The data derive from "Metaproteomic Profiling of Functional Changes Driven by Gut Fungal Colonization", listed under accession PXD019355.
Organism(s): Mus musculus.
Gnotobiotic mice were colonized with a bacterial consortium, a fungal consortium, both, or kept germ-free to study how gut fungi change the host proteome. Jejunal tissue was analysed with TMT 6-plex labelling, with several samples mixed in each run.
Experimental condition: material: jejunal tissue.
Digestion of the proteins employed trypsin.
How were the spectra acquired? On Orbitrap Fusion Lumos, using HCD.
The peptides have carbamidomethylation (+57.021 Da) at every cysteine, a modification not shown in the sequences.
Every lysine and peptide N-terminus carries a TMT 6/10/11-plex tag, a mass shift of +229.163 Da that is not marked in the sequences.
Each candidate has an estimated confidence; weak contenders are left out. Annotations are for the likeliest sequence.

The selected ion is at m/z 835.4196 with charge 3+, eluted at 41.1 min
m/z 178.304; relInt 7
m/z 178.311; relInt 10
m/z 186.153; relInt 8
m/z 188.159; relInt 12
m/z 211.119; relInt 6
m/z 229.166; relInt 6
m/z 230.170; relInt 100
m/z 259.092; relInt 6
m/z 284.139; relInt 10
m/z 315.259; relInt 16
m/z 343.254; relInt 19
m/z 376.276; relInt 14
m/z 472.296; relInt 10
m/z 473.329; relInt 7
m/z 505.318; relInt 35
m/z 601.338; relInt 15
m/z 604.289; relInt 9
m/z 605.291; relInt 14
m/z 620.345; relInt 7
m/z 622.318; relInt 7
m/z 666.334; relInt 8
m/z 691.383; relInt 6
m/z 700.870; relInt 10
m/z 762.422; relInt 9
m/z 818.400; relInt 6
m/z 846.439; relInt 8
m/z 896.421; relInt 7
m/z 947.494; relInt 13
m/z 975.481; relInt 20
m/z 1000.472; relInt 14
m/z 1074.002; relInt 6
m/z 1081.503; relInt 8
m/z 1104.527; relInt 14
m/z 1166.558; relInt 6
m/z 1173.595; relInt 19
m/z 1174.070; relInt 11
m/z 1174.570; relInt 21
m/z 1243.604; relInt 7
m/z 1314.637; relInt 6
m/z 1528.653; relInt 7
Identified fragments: 376.276 -> y(1) +K; 505.318 -> y(2) +E; 620.345 -> y(3) +D; 691.383 -> y(4) +A; 762.422 -> y(5) +A; 947.494 -> y(7) +GQ; 1173.595 -> y(9) +PE; 700.870 -> y(11)²⁺ +AR; 1081.503 -> y(18)²⁺; 343.254 -> b(1) +I; 472.296 -> b(2) +E; 601.338 -> b(3) +E; 846.439 -> b(6) +SGT; 975.481 -> b(7) +E; 1104.527 -> b(8) +E; 666.334 -> b(10)²⁺ +AR; 1000.472 -> b(17)²⁺; 1314.637 -> b(10)-NH3; 315.259 -> a(1); 259.092 -> internal EE; 230.170 -> cleaved tag
Interpretation: IEESGTEEARPEGQAADEK
ID confidence: 99%
Alternatives: none found
Mods: only the fixed ones
Elemental formula: C98[13C]8H172N26[15N]2O41
Theoretical neutral mass: 2503.2444 Da
Error: -3.0 ppm
Cleavages seen: 13 of 18
From protein: SWI/SNF complex subunit SMARCC2 (Smarcc2, Q6PDG5)
Location: 751-769
Protein's organism: Mus musculus
Observed mass: 2503.237 Da
Stretches of unproven order: S4-T6, A9-R10, P11-E12, G13-Q14